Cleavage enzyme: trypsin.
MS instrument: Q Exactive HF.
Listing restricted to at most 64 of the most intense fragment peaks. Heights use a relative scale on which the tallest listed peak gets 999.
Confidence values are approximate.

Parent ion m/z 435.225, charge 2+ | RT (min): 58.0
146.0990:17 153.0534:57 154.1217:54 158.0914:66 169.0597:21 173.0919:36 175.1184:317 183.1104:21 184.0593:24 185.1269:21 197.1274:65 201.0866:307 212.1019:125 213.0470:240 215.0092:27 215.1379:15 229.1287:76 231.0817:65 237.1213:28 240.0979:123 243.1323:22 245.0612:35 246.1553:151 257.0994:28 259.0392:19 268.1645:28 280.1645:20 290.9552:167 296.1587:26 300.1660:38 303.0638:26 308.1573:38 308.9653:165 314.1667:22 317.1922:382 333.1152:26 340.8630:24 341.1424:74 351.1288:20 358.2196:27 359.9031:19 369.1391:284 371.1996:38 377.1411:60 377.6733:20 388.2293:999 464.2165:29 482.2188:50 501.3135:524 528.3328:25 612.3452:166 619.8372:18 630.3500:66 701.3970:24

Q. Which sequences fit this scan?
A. [Gln->pyro-Glu]-QGAELAAAR
Reliability: 0.99
Also possible: none in contention

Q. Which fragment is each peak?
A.
158.0914,y1-NH3
169.0597,b2
173.0919,internal AE-CO
175.1184,y1
185.1269,internal LA
201.0866,internal AE
212.1019,a3
215.1379,internal EL-CO
229.1287,y2-NH3
240.0979,b3
243.1323,internal EL
246.1553,y2
300.1660,y3-NH3
317.1922,y3
341.1424,a4
351.1288,b4-H2O
369.1391,b4
371.1996,y4-NH3
388.2293,y4
464.2165,b5-H2O
482.2188,b5
501.3135,y5
612.3452,y6-H2O
630.3500,y6
701.3970,y7